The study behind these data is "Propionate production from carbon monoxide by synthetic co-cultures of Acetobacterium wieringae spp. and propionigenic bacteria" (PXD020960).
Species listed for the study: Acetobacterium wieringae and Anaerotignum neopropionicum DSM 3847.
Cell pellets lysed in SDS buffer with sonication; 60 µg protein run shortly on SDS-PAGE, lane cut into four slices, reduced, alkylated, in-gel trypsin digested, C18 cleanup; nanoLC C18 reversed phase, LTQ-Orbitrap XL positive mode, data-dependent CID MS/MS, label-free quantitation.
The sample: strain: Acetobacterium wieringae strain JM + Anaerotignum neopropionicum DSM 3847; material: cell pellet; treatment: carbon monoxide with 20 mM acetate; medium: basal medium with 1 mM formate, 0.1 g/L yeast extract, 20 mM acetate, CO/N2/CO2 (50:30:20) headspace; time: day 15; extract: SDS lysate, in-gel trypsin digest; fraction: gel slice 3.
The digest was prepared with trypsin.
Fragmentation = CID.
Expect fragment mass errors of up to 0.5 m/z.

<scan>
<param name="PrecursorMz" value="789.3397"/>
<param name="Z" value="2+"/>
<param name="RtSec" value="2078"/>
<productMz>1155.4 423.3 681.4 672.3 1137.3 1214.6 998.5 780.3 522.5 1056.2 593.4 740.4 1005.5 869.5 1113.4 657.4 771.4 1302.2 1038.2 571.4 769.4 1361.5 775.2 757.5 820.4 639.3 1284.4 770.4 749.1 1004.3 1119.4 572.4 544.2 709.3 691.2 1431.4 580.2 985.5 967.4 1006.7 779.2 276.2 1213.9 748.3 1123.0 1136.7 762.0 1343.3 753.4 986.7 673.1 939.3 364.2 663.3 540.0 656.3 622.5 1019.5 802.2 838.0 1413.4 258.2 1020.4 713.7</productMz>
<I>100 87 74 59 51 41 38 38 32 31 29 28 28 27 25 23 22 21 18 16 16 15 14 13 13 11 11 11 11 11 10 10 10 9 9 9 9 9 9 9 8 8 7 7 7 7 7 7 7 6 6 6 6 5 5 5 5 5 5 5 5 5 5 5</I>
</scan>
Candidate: SEM[+15.9949]TDEEFAVFEK, 99%
Formula: C68H100N14O27S; Explained intensity: 68%; Taxon: Anaerotignum neopropionicum
Identified fragments:
276.2,y2
423.3,y3
522.5,y4
593.4,y5
740.4,y6
869.5,y7
998.5,y8
1113.4,y9
1214.6,y10
1361.5,y11
681.4,y11²⁺
364.2,b3
580.2,b5
709.3,b6
985.5,b8
1056.2,b9
1155.4,b10
1431.4,b12
258.2,y2-H2O
672.3,y11-H2O²⁺
691.2,b6-H2O
967.4,b8-H2O
1038.2,b9-H2O
1137.3,b10-H2O
1284.4,b11-H2O
1413.4,b12-H2O
780.3,precursor-H2O²⁺